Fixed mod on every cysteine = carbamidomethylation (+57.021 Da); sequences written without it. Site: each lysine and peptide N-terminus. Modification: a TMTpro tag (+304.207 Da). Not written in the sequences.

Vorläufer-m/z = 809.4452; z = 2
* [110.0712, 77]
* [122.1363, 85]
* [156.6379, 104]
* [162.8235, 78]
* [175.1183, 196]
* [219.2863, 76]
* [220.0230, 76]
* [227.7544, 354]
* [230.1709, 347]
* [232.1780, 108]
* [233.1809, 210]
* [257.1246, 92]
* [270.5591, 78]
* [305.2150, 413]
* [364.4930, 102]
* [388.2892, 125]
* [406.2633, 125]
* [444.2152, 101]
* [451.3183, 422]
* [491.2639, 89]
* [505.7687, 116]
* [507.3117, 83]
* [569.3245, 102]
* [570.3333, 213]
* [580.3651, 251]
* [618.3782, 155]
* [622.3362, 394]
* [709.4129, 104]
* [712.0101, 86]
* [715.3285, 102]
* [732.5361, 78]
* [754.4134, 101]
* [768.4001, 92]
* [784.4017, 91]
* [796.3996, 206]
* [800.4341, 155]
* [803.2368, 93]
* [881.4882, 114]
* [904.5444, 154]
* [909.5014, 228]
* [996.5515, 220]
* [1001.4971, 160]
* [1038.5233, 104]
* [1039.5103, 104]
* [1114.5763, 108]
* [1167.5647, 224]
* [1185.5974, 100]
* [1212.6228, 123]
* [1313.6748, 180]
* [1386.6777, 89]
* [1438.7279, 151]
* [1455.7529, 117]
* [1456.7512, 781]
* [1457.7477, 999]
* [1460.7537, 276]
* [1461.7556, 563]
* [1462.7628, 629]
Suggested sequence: TTDSSLEEK
Estimated probability: 99%
Next best: -
Modified residues: only the fixed ones | Elemental formula: C56[13C]14H118N12[15N]4O26 | Theoretical neutral mass: 1616.8754 Da | Precursor mass error: +0.3 ppm | Explained intensity: 29% | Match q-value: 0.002 | Source protein: ESF1 homolog (ESF1, Q9H501) | Location: 176-184 | Precursor neutral mass: 1616.876 Da | Specificity: one end was not made by the enzyme | Residues the ladder does not order: none
Ions assigned: y1 451.32, cleaved tag 305.22, b3 622.34, y2 580.37, b6 909.50, b8 1167.56, y6 996.55, b5 796.40, parent-H2O++ 800.43, b1 406.26, y8 1212.62, a6 881.49, y3 709.41, b7 1038.52, a5 768.40, b2 507.31

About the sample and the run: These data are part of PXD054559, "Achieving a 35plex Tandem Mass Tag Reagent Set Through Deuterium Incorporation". The sample material stems from Homo sapiens. Sample details: material: cells. Proteins were digested with trypsin. Fragmentation mode: HCD.